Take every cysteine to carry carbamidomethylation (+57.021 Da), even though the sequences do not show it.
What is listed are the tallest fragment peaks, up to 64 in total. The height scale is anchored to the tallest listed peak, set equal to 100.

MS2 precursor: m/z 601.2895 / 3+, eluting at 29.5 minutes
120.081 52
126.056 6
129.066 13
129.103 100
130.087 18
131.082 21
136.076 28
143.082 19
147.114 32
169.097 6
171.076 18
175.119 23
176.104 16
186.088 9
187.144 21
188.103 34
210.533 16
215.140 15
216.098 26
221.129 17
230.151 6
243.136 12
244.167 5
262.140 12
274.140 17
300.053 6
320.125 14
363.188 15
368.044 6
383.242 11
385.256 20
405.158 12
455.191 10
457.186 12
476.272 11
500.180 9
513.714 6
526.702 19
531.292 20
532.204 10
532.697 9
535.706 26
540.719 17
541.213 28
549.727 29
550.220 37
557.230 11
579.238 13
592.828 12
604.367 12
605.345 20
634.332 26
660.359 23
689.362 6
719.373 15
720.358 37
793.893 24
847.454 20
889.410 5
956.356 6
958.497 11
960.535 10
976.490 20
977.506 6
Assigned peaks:
mz,ion
147.114,y1 +K
262.140,y2 +D
363.188,y3 +T
476.272,y4 +L
604.367,y5 +K
847.454,y7 +QD
976.490,y8 +E
634.332,y10 2+ +YK
793.893,y13 2+ +FGD
216.098,b2 +NT
129.103,y1-H2O
130.087,y1-NH3
958.497,y8-H2O
188.103,a2
320.125,internal FGD
120.081,F immonium
136.076,Y immonium
Top candidate: NTFGDYKEQDKLTDK (0.99)
Elemental formula: C78H120N20O29
Theoretical neutral mass: 1800.8530 Da
Error: -3.5 ppm
Intensity explained: 40%
Bonds covered: 9 of 14
From protein: histidine kinase (CD630_24920, Q182H8)
Location: 333-347
Taxon: Clostridioides difficile
Stretches of unproven order: N1-T2, F3-D5, Y6-K7, Q9-D10

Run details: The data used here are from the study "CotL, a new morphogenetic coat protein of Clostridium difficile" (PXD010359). Organism(s): Clostridioides difficile 630. The sample: strain: 630; material: spores; extract: total spore proteins, urea 8 M. Digestion enzyme: trypsin. The spectra come from Q Exactive HF, and fragmentation was by HCD.